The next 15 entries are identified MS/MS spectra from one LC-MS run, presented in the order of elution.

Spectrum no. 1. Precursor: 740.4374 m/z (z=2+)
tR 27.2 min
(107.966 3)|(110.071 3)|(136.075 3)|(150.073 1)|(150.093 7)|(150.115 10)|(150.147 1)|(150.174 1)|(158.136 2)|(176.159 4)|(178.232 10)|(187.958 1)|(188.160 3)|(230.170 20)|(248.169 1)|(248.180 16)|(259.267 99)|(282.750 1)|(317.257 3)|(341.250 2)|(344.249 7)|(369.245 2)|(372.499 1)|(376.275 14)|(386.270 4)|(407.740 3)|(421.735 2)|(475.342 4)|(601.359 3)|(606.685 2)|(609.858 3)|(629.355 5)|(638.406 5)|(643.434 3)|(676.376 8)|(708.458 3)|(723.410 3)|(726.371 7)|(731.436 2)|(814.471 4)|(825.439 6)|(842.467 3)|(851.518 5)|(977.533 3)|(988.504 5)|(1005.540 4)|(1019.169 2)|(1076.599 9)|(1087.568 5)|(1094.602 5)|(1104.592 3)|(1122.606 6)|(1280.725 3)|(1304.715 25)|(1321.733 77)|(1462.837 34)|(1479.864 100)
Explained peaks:
376.275,y1 +K[TMT6plex]
475.342,y2 +V
638.406,y3 +Y
369.245,y4^2 +V
851.518,y5 +N
1094.602,y7 +NE
386.270,b1 +[TMT6plex]-R
629.355,b3 +NE
842.467,b5 +NV
421.735,b5^2
1104.592,b7 +YV
1076.599,y7-18
726.371,b4-17
825.439,b5-17
988.504,b6-17
1087.568,b7-17
601.359,a3
814.471,a5
731.436,precursor-18^2
1479.864,precursor
136.075,immonium Y
230.170,cleaved tag
Candidate: [TMT6plex]-RNENVYVK[TMT6plex]
ID confidence: 99%
Formula: C60[13C]8H112N16[15N]2O18
Error: -0.6 ppm
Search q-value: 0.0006

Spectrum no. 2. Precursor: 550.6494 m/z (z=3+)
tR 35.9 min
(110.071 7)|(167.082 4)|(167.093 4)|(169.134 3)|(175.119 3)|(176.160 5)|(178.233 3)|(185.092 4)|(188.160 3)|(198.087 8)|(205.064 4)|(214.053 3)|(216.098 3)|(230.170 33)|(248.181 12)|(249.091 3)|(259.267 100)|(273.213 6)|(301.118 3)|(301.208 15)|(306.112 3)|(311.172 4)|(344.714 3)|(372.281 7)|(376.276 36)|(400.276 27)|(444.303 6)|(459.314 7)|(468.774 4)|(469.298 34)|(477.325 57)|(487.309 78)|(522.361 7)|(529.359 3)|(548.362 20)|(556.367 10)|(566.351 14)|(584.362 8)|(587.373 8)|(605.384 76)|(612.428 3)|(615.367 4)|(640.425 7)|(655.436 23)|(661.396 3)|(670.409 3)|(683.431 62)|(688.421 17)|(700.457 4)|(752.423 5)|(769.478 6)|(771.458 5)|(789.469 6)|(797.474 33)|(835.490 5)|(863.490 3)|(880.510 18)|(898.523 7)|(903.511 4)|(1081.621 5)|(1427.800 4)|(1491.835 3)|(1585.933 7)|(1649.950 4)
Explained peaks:
376.276,y1 +K[TMT6plex]
477.325,y2 +T
548.362,y3 +A
605.384,y4 +G
752.423,y5 +M[Oxidation]
301.208,b1 +[TMT6plex]-A
400.276,b2 +V
487.309,b3 +S
584.362,b4 +P
683.431,b5 +V
797.474,b6 +N
898.523,b7 +T
587.373,y4-18
688.421,y5-64
789.469,y6-64
903.511,y7-64
469.298,b3-18
566.351,b4-18
880.510,b7-18
273.213,a1
372.281,a2
459.314,a3
556.367,a4
655.436,a5
769.478,a6
167.082,int(SP-18)
185.092,int(SP)
198.087,int(NT-18)
205.064,int(M[Oxidation]G)
216.098,int(NT)
249.091,int(TM[Oxidation])
306.112,int(TM[Oxidation]G)
311.172,int(PVN)
230.170,cleaved tag
Candidate: [TMT6plex]-AVSPVNTM[Oxidation]GATK[TMT6plex]
ID confidence: 99%
Formula: C65[13C]8H126N16[15N]2O22S
Error: +2.4 ppm
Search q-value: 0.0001

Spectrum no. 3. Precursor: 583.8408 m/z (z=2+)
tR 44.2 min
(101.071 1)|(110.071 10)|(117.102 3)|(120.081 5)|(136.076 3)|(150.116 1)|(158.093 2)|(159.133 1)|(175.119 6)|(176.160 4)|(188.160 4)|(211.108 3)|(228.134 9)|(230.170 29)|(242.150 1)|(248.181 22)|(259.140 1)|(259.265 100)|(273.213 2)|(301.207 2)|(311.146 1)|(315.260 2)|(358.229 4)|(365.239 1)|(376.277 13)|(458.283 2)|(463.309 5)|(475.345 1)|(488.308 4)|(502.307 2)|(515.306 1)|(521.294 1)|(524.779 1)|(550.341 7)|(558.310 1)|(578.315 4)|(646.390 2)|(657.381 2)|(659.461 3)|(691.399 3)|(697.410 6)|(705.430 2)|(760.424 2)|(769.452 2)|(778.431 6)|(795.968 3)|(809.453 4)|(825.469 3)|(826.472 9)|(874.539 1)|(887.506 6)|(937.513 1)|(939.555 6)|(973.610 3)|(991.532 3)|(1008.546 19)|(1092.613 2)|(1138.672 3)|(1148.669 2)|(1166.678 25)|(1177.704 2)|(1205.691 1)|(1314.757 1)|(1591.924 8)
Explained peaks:
175.119,y1 +R
646.390,y6
809.453,y7 +Y
358.229,b1 +[TMT6plex]-Q
521.294,b2 +Y
578.315,b3 +G
691.399,b4 +I
778.431,b5 +S
158.093,y1-17
259.140,y2-17
760.424,b5-18
1166.678,precursor
101.071,immonium Q
136.076,immonium Y
230.170,cleaved tag
Candidate: [TMT6plex]-QYGISLTR
ID confidence: 90%
Formula: C49[13C]4H88N13[15N]O15
Error: +1.1 ppm
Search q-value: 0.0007

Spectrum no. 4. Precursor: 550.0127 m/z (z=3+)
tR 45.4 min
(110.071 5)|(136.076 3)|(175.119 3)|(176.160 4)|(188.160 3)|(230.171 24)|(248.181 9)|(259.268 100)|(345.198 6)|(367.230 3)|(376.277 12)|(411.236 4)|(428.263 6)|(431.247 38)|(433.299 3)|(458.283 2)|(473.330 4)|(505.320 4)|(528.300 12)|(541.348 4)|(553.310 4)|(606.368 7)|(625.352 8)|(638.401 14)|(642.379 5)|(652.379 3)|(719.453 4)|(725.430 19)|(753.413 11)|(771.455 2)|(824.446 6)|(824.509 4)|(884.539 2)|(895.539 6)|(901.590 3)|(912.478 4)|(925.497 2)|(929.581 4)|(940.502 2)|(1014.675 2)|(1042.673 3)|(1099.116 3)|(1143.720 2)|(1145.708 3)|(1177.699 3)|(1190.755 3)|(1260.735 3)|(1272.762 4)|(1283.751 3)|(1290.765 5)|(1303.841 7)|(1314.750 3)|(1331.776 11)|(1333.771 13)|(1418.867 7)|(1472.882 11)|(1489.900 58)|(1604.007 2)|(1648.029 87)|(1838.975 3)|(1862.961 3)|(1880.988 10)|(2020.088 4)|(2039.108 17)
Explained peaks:
376.277,y1 +K[TMT6plex]
505.320,y2 +E
606.368,y3 +T
719.453,y4 +L
1190.755,y6 +NK[TMT6plex]
1303.841,y7 +I
345.198,b1 +[TMT6plex]-D
458.283,b2 +I
929.581,b4 +NK[TMT6plex]
1042.673,b5 +L
1143.720,b6 +T
1272.762,b7 +E
901.590,a4
1014.675,a5
1648.029,precursor
230.171,cleaved tag
Candidate: [TMT6plex]-DINK[TMT6plex]LTEK[TMT6plex]
ID confidence: 90%
Formula: C65[13C]12H133N14[15N]3O21
Error: -0.8 ppm
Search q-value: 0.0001

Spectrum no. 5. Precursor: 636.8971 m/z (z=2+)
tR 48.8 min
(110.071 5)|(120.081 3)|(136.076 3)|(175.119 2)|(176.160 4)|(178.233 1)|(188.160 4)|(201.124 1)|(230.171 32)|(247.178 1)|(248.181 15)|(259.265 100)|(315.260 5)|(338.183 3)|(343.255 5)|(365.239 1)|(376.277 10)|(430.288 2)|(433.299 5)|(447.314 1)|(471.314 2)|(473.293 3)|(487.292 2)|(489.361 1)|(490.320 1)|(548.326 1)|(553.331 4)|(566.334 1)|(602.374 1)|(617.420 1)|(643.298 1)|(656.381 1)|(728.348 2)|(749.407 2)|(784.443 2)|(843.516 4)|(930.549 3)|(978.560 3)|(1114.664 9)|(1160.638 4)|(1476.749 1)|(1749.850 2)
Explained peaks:
376.277,y1 +K[TMT6plex]
489.361,y2 +L
617.420,y3 +Q
843.516,y5 +PE
930.549,y6 +S
343.255,b1 +[TMT6plex]-I
430.288,b2 +S
656.381,b4 +PE
784.443,b5 +Q
315.260,a1
230.171,cleaved tag
Candidate: [TMT6plex]-ISPEQLK[TMT6plex]
ID confidence: 85%
Formula: C52[13C]8H103N11[15N]2O16
Error: -4.6 ppm
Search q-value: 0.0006

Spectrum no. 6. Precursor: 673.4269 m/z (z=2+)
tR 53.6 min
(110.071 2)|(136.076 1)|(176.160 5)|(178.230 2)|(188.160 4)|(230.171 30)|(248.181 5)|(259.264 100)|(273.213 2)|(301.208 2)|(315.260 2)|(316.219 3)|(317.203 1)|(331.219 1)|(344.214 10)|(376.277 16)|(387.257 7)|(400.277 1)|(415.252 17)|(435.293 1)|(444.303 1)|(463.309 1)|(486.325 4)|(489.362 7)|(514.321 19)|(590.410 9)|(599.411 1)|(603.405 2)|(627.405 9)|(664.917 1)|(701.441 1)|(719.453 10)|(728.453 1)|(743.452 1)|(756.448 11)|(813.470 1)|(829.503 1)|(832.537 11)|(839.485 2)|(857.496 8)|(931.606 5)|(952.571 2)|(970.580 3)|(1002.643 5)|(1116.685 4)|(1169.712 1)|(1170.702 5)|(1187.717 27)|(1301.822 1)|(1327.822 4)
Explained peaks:
376.277,y1 +K[TMT6plex]
489.362,y2 +L
590.410,y3 +T
719.453,y4 +E
832.537,y5 +I
931.606,y6 +V
1002.643,y7 +A
344.214,b1 +[TMT6plex]-N
415.252,b2 +A
514.321,b3 +V
627.405,b4 +I
756.448,b5 +E
857.496,b6 +T
970.580,b7 +L
701.441,y4-18
839.485,b6-18
952.571,b7-18
316.219,a1
387.257,a2
486.325,a3
599.411,a4
728.453,a5
829.503,a6
664.917,precursor-17^2
230.171,cleaved tag
Candidate: [TMT6plex]-NAVIETLK[TMT6plex]
ID confidence: 99%
Formula: C55[13C]8H110N12[15N]2O17
Error: +0.7 ppm
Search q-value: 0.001

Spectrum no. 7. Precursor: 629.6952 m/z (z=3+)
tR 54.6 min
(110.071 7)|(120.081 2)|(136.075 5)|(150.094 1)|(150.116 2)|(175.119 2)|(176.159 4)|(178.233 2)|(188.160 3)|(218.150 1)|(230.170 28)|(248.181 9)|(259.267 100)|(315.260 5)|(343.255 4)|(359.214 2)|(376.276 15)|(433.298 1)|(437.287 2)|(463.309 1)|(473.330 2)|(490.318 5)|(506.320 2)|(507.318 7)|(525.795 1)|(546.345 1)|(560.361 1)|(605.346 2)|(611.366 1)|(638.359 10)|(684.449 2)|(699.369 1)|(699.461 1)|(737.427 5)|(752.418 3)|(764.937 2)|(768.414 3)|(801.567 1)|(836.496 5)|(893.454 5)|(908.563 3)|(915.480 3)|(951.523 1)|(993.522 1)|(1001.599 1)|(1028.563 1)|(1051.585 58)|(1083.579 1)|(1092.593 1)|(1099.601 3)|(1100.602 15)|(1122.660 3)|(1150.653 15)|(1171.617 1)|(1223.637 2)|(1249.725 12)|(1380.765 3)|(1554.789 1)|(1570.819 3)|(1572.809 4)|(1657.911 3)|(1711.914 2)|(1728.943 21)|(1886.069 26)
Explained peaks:
376.276,y1 +K[TMT6plex]
507.318,y2 +M
638.359,y3 +M
737.427,y4 +V
836.496,y5 +V
951.523,y6 +D
1171.617,y8 +GY
764.937,y9^2 +K[TMT6plex]
359.214,b1 +[TMT6plex]-E
1051.585,b5
1150.653,b6 +V
1249.725,b7 +V
1380.765,b8 +M
1122.660,a6
136.075,immonium Y
230.170,cleaved tag
Candidate: [TMT6plex]-EK[TMT6plex]GYDVVMMK[TMT6plex]
ID confidence: 99%
Formula: C76[13C]12H146N15[15N]3O22S2
Error: +1.2 ppm
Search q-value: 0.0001

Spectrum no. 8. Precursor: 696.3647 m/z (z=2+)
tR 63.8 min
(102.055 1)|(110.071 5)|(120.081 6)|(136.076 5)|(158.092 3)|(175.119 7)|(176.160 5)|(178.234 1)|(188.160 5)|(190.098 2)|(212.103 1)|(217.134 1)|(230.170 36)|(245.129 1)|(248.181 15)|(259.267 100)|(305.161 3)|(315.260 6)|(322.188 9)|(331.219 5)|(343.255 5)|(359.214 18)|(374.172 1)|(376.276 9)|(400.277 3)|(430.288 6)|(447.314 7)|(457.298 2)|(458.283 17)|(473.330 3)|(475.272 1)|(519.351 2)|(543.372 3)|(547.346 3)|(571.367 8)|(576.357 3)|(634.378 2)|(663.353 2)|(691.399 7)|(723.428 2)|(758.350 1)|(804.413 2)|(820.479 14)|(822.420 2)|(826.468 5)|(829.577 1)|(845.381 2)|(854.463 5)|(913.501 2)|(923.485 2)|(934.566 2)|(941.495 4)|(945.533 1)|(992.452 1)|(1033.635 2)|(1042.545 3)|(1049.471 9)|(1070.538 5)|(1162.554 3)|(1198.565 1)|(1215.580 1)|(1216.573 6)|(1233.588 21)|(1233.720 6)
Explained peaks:
175.119,y1 +R
322.188,y2 +F
758.350,y6
845.381,y7 +S
992.452,y8 +F
1049.471,y9 +G
343.255,b1 +[TMT6plex]-L
400.277,b2 +G
547.346,b3 +F
634.378,b4 +S
691.399,b5 +G
854.463,b6 +Y
941.495,b7 +S
1070.538,b8 +E
158.092,y1-17
305.161,y2-17
923.485,b7-18
315.260,a1
519.351,a3
826.468,a6
913.501,a7
1042.545,a8
102.055,immonium E
120.081,immonium F
136.076,immonium Y
230.170,cleaved tag
Candidate: [TMT6plex]-LGFSGYSEFR
ID confidence: 99%
Formula: C62[13C]4H95N14[15N]O18
Error: +4.6 ppm
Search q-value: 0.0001
Probably co-isolated: [TMT6plex]-EVLPFEAK[TMT6plex] (2+), giving y1 376.276, y2 447.314, b2 458.283, b3 571.367, y3 576.357, y4 723.428, y5 820.479

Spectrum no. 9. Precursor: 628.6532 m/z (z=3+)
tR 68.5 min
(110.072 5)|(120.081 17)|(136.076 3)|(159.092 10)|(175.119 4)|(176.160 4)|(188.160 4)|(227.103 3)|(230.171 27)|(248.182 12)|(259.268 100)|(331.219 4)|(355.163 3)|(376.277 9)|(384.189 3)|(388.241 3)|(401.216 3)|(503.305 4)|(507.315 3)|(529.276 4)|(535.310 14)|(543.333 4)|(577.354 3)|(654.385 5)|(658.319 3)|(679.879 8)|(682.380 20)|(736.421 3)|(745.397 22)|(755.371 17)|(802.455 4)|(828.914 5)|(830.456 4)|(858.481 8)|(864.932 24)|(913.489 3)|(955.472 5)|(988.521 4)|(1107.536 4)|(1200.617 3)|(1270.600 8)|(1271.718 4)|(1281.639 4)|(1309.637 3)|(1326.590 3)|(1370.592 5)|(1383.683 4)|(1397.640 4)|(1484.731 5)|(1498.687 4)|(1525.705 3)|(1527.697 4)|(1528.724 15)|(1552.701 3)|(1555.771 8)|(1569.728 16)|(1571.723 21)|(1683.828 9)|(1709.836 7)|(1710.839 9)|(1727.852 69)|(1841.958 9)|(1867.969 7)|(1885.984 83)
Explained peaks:
175.119,y1 +R
401.216,y3 +PE
529.276,y4 +Q
658.319,y5 +E
755.371,y6 +P
388.241,b2 +[TMT6plex]-GT
535.310,b3 +F
682.380,b4 +F
1709.836,b14
384.189,y3-17
507.315,a3
654.385,a4
120.081,immonium F
230.171,cleaved tag
1710.839,b14+i
Candidate: [TMT6plex]-GTFFFTGAAPEQPER
ID confidence: 90%
Formula: C84[13C]4H127N20[15N]O25
Error: -2.1 ppm
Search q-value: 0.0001

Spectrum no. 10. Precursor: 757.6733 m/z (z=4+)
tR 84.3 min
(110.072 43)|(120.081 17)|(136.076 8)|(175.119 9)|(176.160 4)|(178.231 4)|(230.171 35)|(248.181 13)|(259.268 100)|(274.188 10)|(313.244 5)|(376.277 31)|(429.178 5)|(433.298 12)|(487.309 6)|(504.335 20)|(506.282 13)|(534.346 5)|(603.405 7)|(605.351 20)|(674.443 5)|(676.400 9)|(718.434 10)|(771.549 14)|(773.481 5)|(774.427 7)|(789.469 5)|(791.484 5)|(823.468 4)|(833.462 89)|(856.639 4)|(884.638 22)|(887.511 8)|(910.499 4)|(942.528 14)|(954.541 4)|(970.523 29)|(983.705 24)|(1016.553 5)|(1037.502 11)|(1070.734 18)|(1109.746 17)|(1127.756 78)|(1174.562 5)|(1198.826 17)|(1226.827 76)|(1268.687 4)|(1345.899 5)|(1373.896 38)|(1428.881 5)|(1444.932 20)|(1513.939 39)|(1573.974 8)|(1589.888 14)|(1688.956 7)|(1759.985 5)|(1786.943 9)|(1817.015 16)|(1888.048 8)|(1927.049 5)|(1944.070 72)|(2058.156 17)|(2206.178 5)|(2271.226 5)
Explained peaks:
175.119,y1 +R
274.188,y2 +V
774.427,y7
887.511,y8 +L
1016.553,y9 +E
1589.888,y12 +SEK[TMT6plex]
1688.956,y13 +V
1759.985,y14 +A
1817.015,y15 +G
1888.048,y16 +A
2058.156,y18 +IG
506.282,b2 +[TMT6plex]-FE
605.351,b3 +V
718.434,b4 +I
833.462,b5 +D
970.523,b6 +H
1268.687,b10
1927.049,y17-18
942.528,a6
110.072,immonium H
120.081,immonium F
230.171,cleaved tag
Candidate: [TMT6plex]-FEVIDHIGAGAVSEK[TMT6plex]ELGPFQAVR
ID confidence: 99%
Formula: C132[13C]8H221N33[15N]2O39
Error: +1.5 ppm
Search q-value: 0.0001

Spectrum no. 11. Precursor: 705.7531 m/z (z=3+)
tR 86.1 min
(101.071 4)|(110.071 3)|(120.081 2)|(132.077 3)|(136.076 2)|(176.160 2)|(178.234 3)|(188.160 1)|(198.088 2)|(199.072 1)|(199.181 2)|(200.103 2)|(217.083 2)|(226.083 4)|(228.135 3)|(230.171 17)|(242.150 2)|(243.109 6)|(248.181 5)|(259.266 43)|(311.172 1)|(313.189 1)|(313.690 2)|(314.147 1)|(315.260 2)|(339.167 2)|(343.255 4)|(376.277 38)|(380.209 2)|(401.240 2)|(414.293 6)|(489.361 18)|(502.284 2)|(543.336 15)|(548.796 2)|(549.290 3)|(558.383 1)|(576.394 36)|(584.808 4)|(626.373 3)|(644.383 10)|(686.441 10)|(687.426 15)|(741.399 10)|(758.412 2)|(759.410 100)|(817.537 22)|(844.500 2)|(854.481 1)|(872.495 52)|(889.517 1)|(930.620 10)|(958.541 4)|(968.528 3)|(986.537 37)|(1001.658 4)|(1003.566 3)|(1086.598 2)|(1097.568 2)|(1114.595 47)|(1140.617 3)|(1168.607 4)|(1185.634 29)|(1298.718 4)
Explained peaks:
376.277,y1 +K[TMT6plex]
489.361,y2 +I
576.394,y3 +S
817.537,y5 +IQ
930.620,y6 +L
1001.658,y7 +A
343.255,b1 +[TMT6plex]-L
414.293,b2 +A
543.336,b3 +E
644.383,b4 +T
759.410,b5 +D
872.495,b6 +L
986.537,b7 +N
1114.595,b8 +Q
1185.634,b9 +A
1298.718,b10 +L
558.383,y3-18
686.441,y4-18
687.426,y4-17
626.373,b4-18
741.399,b5-18
854.481,b6-18
968.528,b7-18
1097.568,b8-17
1168.607,b9-17
315.260,a1
844.500,a6
958.541,a7
1086.598,a8
199.072,int(TD-18)
200.103,int(QA)
217.083,int(TD)
228.135,int(LN)
242.150,int(IQ)
243.109,int(NQ)
313.189,int(QAL)
314.147,int(NQA)
101.071,immonium Q
230.171,cleaved tag
Candidate: [TMT6plex]-LAETDLNQALIQSIK[TMT6plex]
ID confidence: 99%
Formula: C88[13C]8H165N21[15N]2O29
Error: +1.0 ppm
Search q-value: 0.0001

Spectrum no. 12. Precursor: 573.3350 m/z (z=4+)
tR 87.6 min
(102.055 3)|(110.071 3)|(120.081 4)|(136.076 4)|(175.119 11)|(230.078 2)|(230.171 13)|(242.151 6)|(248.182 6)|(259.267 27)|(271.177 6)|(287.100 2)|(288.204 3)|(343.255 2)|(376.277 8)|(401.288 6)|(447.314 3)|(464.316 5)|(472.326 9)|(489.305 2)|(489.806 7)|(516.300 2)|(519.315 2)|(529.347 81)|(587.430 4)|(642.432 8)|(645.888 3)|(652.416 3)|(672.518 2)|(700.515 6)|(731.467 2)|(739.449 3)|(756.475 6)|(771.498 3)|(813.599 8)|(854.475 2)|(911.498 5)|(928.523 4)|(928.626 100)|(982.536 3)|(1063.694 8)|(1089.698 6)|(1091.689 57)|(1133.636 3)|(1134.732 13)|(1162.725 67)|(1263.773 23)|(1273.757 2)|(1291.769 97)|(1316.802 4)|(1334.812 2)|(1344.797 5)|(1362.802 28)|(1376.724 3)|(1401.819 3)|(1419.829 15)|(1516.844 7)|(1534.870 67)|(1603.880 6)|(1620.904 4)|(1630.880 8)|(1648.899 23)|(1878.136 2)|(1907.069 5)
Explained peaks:
175.119,y1 +R
288.204,y2 +L
401.288,y3 +L
472.326,y4 +A
529.347,y5 +G
642.432,y6 +I
756.475,y7 +N
928.523,y9 +GD
587.430,b1 +[TMT6plex]-K[TMT6plex]
700.515,b2 +L
813.599,b3 +L
928.626,b4 +D
1091.689,b5 +Y
1162.725,b6 +A
1291.769,b7 +E
1362.802,b8 +A
1419.829,b9 +G
1648.899,b11 +DN
271.177,y2-17
739.449,y7-17
854.475,y8-17
911.498,y9-17
982.536,y10-17
1273.757,b7-18
1344.797,b8-18
1401.819,b9-18
1516.844,b10-18
1630.880,b11-18
672.518,a2
1063.694,a5
1134.732,a6
1263.773,a7
1334.812,a8
1620.904,a11
230.078,int(DN)
242.151,int(IGA)
287.100,int(GDN)
102.055,immonium E
136.076,immonium Y
230.171,cleaved tag
Candidate: [TMT6plex]-K[TMT6plex]LLDYAEAGDNIGALLR
ID confidence: 99%
Formula: C97[13C]8H174N24[15N]2O30
Error: +0.5 ppm
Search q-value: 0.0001

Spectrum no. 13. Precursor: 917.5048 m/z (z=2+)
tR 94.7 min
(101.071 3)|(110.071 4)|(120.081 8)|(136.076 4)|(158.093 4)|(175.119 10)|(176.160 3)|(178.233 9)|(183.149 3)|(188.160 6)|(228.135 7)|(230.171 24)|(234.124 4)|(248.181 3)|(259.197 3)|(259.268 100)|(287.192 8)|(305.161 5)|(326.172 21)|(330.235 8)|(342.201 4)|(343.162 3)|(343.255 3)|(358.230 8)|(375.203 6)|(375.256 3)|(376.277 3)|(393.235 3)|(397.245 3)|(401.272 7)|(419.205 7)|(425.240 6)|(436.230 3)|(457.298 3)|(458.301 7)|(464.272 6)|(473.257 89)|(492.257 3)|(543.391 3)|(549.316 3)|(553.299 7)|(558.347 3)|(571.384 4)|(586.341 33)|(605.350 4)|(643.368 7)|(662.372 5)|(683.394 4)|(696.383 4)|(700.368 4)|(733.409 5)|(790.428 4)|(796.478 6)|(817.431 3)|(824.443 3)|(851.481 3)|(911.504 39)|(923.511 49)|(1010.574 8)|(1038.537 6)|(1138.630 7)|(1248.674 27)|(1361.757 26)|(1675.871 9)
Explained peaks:
175.119,y1 +R
436.230,y3 +NF
549.316,y4 +I
696.383,y5 +F
824.443,y6 +Q
923.511,y7 +V
1038.537,y8 +D
1248.674,y10 +PI
1361.757,y11 +L
287.192,b1 +[TMT6plex]-G
358.230,b2 +A
473.257,b3 +D
586.341,b4 +L
683.394,b5 +P
796.478,b6 +I
911.504,b7 +D
1010.574,b8 +V
1138.630,b9 +Q
158.093,y1-17
305.161,y2-17
419.205,y3-17
259.197,a1
330.235,a2
558.347,a4
228.135,int(VQ)
326.172,int(DLP)
343.162,int(DVQ)
375.203,int(VQF)
425.240,int(PIDV)
553.299,int(PIDVQ)
700.368,int(PIDVQF)
101.071,immonium Q
120.081,immonium F
230.171,cleaved tag
Candidate: [TMT6plex]-GADLPIDVQFINFR
ID confidence: 99%
Formula: C82[13C]4H133N20[15N]O23
Error: -2.0 ppm
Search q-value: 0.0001

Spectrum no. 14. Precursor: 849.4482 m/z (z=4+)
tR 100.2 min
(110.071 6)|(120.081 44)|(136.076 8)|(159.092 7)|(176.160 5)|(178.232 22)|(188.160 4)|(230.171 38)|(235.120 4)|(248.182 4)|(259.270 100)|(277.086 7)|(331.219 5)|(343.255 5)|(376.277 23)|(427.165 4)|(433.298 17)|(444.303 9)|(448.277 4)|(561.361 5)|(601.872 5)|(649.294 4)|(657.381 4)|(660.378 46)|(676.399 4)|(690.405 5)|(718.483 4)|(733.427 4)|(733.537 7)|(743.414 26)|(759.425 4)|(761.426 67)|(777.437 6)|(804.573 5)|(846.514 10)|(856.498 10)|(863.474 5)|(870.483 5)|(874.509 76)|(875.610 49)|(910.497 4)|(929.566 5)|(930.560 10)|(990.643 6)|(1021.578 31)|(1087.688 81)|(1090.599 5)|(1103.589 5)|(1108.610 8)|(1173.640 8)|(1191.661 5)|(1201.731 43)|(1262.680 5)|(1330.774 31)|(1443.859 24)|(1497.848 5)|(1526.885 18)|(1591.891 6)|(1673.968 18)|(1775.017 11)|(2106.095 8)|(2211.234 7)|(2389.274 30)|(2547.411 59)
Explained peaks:
376.277,y1 +K[TMT6plex]
733.537,y2 +K[TMT6plex]
804.573,y3 +A
875.610,y4 +A
990.643,y5 +D
1087.688,y6 +P
1201.731,y7 +N
1330.774,y8 +E
1443.859,y9 +L
331.219,b1 +[TMT6plex]-T
444.303,b2 +I
660.378,b4 +TD
761.426,b5 +T
874.509,b6 +L
1021.578,b7 +F
1108.610,b8 +S
657.381,y8-17^2
1673.968,y11-64
1775.017,y12-64
743.414,b5-18
856.498,b6-18
1090.599,b8-18
1262.680,b10-18
733.427,a5
846.514,a6
277.086,int(M[Oxidation]E)
120.081,immonium F
230.171,cleaved tag
Candidate: [TMT6plex]-TITDTLFSTAM[Oxidation]ETFM[Oxidation]LENPDAAK[TMT6plex]K[TMT6plex]
ID confidence: 99%
Formula: C141[13C]12H247N30[15N]3O48S2
Error: -0.6 ppm
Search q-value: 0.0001

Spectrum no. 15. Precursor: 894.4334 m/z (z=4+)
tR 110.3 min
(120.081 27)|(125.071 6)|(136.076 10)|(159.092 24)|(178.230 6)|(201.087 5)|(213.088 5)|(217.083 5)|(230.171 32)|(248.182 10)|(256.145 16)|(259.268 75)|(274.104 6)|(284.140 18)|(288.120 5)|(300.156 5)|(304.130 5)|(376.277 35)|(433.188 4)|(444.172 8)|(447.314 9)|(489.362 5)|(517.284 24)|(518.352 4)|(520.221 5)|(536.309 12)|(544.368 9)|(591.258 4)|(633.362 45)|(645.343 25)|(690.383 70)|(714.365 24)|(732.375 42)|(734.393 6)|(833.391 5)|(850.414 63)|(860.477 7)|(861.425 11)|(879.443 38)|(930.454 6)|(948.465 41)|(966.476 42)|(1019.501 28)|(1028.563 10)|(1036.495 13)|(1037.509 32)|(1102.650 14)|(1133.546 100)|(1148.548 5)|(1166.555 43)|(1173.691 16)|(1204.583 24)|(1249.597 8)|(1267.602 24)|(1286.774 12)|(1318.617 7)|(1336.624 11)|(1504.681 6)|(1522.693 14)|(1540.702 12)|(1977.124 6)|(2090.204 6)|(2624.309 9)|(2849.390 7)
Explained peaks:
376.277,y1 +K[TMT6plex]
536.309,y2 +C[Carbamidomethyl]
633.362,y3 +P
690.383,y4 +G
850.414,y5 +C[Carbamidomethyl]
1036.495,y6 +W
1133.546,y7 +P
1204.583,y8 +A
517.284,b3 +[TMT6plex]-ATD
645.343,b4 +Q
732.375,b5 +S
879.443,b6 +F
966.476,b7 +S
1037.509,b8 +A
1166.555,b9 +E
1267.602,b10 +T
1540.702,b13 +SEG
833.391,y5-17
714.365,b5-18
861.425,b6-18
948.465,b7-18
1019.501,b8-18
1148.548,b9-18
1249.597,b10-18
1336.624,b11-18
1522.693,b13-18
201.087,int(AE)
217.083,int(TD)
256.145,int(PW-28)
274.104,int(SEG)
284.140,int(PW)
288.120,int(SAE)
300.156,int(LAD)
444.172,int(PWC[Carbamidomethyl])
520.221,int(ADFW)
120.081,immonium F
159.092,immonium W
230.171,cleaved tag
Candidate: [TMT6plex]-ATDQSFSAETSEGVVLADFWAPWC[Carbamidomethyl]GPC[Carbamidomethyl]K[TMT6plex]
ID confidence: 99%
Formula: C154[13C]8H238N36[15N]2O49S2
Error: +2.6 ppm
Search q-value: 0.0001

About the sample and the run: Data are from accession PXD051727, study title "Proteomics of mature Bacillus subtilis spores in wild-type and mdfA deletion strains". The sample originates from Bacillus subtilis PY79. Experimental condition: strain: PY79; material: mature spores; extract: high pH reversed-phase peptide fraction; fraction: 5. The digestion used trypsin. Recorded on Orbitrap Fusion.